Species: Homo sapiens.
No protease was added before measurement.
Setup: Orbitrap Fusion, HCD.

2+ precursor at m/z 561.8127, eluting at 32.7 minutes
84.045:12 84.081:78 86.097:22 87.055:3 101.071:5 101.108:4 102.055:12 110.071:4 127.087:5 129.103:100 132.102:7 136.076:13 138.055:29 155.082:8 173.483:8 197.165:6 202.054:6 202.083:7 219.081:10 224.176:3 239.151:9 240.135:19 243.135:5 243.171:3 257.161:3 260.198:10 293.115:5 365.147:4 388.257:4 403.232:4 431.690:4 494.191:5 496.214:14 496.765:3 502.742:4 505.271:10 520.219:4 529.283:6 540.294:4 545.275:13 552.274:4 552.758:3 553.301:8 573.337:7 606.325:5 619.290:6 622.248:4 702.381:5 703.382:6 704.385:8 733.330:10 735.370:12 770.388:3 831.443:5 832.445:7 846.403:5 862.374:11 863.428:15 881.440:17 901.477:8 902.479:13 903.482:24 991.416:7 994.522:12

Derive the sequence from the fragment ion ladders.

Precursor at m/z 561.8127 and 2+, hence neutral mass 1121.611 Da.

y series, read from the C-terminus, beginning at water plus a proton (19.018):
y1 132.102: +113.084 = L/I
y2 260.198: +128.096 = K
y3 388.257: +128.059 = Q
y ion 881.440: +493.183 = a gap, left open
y ion 994.522: +113.082 = L/I
The whole peptide (MH+) lies 128.10 above the last y ion, matching K

The b ions, taken from the N-terminus, build up from a proton (1.007):
b ion 606.325: +605.318 = a gap, left open
b ion 735.370: +129.045 = E
b ion 863.428: +128.058 = Q
From the last b ion to the whole peptide (MH+, less water): 241.18 = a mass that would fit K + L/I

From b 606.325, y 881.440 and the neutral mass: 364.14 = a gap, left open

The steps fix KL[364.14]EQKL, where a mass stands for residues that they leave open. Any L could be I.

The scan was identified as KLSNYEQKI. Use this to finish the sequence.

SNY accounts for the 364.14 gap (calc. 364.138).
Total: 1121.608 Da calculated, 1121.611 Da from the precursor.

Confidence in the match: near certain
Peaks accounted for: imm. K-NH3 (84.081), imm. L/I (86.097), y7 (881.440), b7 (863.428), imm. Y (136.076), imm. E (102.055), imm. E-H2O (84.045), y8 (994.522), b6 (735.370), y2 (260.198), precursor-NH3(2+) (553.301), y1 (132.102), imm. Q (101.071), b5 (606.325), b7-NH3 (846.403), int(SNYE) (494.191), int(SNY) (365.147), a1 (101.108), y3 (388.257), imm. N (87.055), y2-NH3 (243.171), b2-H2O (224.176)
Further peaks fit a co-eluting peptide: AM(+15.99)AQEGLREV/2 at m/z 560.28, with b2 (219.081), y3 (403.232), y5 (573.337), y6 (702.381), y8 (901.477)